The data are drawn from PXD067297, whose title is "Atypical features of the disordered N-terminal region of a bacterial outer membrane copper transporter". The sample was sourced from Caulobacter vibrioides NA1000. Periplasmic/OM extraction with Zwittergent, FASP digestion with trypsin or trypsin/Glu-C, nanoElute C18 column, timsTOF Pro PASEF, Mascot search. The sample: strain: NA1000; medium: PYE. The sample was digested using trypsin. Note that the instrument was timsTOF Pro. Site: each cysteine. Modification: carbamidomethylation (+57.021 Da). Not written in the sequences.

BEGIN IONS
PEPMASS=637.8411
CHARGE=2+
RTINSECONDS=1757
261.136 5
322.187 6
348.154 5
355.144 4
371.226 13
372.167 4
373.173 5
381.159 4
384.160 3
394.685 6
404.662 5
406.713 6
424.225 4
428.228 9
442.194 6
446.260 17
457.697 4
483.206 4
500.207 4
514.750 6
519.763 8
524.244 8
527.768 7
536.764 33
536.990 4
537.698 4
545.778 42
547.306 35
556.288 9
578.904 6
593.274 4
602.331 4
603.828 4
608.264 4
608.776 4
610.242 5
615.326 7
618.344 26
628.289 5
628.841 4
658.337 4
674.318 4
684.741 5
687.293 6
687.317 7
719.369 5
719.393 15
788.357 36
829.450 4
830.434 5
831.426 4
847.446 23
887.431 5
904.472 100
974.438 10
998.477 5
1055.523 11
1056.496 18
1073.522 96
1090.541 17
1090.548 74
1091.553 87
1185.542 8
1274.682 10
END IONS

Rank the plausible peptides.
AIWGQTATGELK 99%

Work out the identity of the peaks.
y9 at 904.47, y10-NH3 at 1073.52, y10 iso1 at 1091.55, y10 at 1090.55, y10++ at 545.78, y5 at 547.31, y6 at 618.34, y8 at 847.45, y4 at 446.26, y7 at 719.39, y3-H2O at 371.23, b4 at 428.23, b5 at 556.29, prec-H2O++ at 628.84, y8++ at 424.23, int(WGQ) at 372.17

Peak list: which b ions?
b4 and b5.

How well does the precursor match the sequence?
A theoretical m/z of 637.8406 puts the error at +0.8 ppm.

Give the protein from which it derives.
TonB-dependent receptor (CCNA_01859, A0A0H3C8C8), residues 502 to 513.